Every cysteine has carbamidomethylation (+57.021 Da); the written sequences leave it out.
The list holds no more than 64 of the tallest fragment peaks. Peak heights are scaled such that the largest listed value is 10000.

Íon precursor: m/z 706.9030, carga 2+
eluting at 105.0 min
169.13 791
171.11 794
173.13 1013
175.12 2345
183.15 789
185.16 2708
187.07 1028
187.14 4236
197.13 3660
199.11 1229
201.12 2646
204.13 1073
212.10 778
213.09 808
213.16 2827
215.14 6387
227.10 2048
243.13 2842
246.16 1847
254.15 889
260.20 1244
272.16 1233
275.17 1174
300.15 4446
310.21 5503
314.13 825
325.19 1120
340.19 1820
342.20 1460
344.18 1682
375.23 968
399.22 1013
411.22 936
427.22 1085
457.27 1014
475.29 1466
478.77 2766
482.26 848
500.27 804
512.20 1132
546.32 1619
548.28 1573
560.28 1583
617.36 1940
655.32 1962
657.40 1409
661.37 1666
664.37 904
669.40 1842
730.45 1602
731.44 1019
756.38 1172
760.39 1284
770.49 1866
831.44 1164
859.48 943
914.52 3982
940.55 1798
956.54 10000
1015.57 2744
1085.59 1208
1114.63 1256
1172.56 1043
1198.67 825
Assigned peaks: 956.54 = y10; 215.14 = b2; 310.21 = b3-H2O; 187.14 = a2; 197.13 = b2-H2O; 478.77 = y10²⁺; 617.36 = y7; 340.19 = internal LEP; 344.18 = internal TLE; 546.32 = y6; 730.45 = y8; 475.29 = y5; 272.16 = internal ASL; 1085.59 = y11; 275.17 = y3; 204.13 = y2; 457.27 = b4; 859.48 = y9; 411.22 = internal PELA; 254.15 = internal ASL-H2O; 482.26 = internal PELAA; 1198.67 = y12
Rank 1: LTLEPELAASLAGK (confident)
Modified residues: none
Molecular formula: C63H109N15O21
Calculated monoisotopic mass: 1411.7922 Da
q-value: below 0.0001
Observed mass: 1411.791 Da
Residues the ladder does not order: L1-T2, S10-L11, G13-K14
Looks chimeric with: ADIVTPDTLIDIK/2 at m/z 707.39, with 187.07 = b2; 260.20 = y2; 300.15 = b3; 375.23 = y3; 399.22 = b4; 500.27 = b5; 914.52 = y8; 1015.57 = y9; 1114.63 = y10

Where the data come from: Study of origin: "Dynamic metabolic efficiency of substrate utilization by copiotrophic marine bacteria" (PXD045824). Organisms in this study: Alteromonas macleodii and Ruegeria pomeroyi DSS-3. Conditions of this sample: strain: DSS-3; material: cells; medium: acetate. The protease here was trypsin. Mass spectrometer: Orbitrap Fusion.